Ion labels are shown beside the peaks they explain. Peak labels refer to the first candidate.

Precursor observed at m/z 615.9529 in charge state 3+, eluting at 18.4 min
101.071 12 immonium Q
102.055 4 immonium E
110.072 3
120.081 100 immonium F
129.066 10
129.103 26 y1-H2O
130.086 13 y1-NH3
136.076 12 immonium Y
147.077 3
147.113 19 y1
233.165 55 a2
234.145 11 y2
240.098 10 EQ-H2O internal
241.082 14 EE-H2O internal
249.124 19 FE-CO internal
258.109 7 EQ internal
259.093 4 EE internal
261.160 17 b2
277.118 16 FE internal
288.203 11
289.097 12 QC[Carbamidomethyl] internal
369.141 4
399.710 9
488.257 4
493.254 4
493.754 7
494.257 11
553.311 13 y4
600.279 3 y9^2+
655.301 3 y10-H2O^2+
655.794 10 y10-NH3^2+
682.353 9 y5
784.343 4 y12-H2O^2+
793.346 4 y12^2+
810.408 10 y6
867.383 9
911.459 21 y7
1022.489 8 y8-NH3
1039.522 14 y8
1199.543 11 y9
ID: IFEEQC[Carbamidomethyl]QTQERYSK 99%
Modifications: carbamidomethylation on C6
Elemental formula: C78H120N22O28S
Calculated mass: 1844.8363 Da
Mass error: +0.3 ppm
Bond coverage: 9 of 13
Species: Mus musculus
Observed mass: 1844.837 Da
Stretches of unproven order: I1-F2, E3-Q5, R11-Y12

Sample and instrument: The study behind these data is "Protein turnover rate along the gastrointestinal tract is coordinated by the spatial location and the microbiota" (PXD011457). The biological source of the sample is Mus musculus. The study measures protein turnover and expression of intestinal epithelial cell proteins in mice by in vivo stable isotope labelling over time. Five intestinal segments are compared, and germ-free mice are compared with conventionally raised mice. Digestion: trypsin. Fragmentation used: HCD.